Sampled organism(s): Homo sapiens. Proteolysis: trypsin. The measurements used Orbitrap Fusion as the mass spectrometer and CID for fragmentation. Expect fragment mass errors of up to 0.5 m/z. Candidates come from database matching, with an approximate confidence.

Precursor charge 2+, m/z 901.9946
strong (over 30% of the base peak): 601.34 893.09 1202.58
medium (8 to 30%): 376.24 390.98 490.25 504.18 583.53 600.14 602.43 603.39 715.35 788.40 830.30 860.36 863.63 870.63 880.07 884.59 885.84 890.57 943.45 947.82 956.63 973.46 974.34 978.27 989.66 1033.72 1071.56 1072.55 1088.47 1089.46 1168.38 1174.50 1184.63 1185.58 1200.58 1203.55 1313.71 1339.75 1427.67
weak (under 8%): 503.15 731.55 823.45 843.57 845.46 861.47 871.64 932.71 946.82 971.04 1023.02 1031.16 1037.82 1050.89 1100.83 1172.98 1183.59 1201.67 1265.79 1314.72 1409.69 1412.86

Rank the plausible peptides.
NIYVLQELDNPGAK(tmt)
Confidence: 99%

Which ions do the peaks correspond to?
376.24 y1, 390.98 b3, 490.25 b4, 504.18 y3, 601.34 y4, 602.43 y4 isotope, 603.39 b5, 715.35 y5, 788.40 y12^2, 830.30 y6, 860.36 b7, 861.47 b7 isotope, 893.09 precursor-H2O^2, 943.45 y7, 973.46 b8, 974.34 b8 isotope, 1071.56 b9-NH3, 1072.55 y8, 1088.47 b9, 1089.46 b9 isotope, 1174.50 a10, 1183.59 y9-NH3, 1185.58 b10-NH3, 1200.58 y9, 1201.67 y9 isotope, 1202.58 b10, 1203.55 b10 isotope, 1313.71 y10, 1314.72 y10 isotope, 1409.69 b13-H2O, 1412.86 y11, 1427.67 b13

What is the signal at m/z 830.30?
m/z 830.30 is due to y6, that is, the last 6 residues (DNPGAK), charge 1+.

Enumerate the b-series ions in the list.
b3, b4, b5, b7, b8, b9, b10 and b13.